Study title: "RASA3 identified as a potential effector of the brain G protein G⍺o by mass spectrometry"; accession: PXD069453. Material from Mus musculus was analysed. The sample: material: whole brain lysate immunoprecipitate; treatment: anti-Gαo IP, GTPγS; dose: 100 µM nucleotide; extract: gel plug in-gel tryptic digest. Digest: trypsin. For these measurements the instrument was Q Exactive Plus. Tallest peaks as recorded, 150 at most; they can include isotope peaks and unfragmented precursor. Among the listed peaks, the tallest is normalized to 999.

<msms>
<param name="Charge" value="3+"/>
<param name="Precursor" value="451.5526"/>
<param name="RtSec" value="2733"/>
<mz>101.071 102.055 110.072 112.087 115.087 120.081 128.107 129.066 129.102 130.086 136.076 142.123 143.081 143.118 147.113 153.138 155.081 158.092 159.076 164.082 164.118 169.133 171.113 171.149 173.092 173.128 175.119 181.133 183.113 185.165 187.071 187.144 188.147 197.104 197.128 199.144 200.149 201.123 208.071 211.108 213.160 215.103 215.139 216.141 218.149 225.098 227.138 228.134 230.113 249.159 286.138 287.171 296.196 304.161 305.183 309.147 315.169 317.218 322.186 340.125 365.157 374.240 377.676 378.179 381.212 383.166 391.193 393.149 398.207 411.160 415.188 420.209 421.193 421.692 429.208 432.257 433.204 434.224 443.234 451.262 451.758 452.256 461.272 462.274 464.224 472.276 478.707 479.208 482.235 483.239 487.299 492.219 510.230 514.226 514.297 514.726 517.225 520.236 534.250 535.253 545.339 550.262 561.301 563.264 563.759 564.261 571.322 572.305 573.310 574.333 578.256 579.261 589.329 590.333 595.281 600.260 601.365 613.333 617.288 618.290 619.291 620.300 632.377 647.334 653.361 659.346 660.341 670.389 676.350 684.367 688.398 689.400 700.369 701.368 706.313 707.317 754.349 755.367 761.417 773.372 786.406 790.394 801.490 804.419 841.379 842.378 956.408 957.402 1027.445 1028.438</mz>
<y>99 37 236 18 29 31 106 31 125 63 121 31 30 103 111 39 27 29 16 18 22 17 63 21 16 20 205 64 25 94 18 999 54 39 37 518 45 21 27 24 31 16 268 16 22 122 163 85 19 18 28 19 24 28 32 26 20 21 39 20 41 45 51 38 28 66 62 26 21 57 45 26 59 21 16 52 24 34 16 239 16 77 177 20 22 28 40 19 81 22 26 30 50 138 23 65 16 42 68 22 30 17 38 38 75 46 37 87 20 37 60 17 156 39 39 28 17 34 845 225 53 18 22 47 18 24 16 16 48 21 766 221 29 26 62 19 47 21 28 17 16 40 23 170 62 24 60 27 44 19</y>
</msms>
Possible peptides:
1. QVEELLM(ox)AM(ox)EK (85%)
Modified residues: oxidation on M7 and oxidation on M9
Formula: C56H97N13O21S2
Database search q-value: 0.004
Protein: ELKS/Rab6-interacting/CAST family member 1 (Erc1, Q99MI1)
Residues: 877-887
Residues whose order the peaks leave open: Q1-V2, L6-E10
Marked peaks: [(129.102, "y1-H2O"), (147.113, "y1"), (101.071, "a1"), (228.134, "b2"), (130.086, "y1-NH3"), (377.676, "y6 2+"), (754.349, "y6"), (378.179, "y6 2+ isotope"), (563.264, "y9 2+"), (102.055, "E immonium"), (434.224, "y7 2+"), (211.108, "b2-NH3")]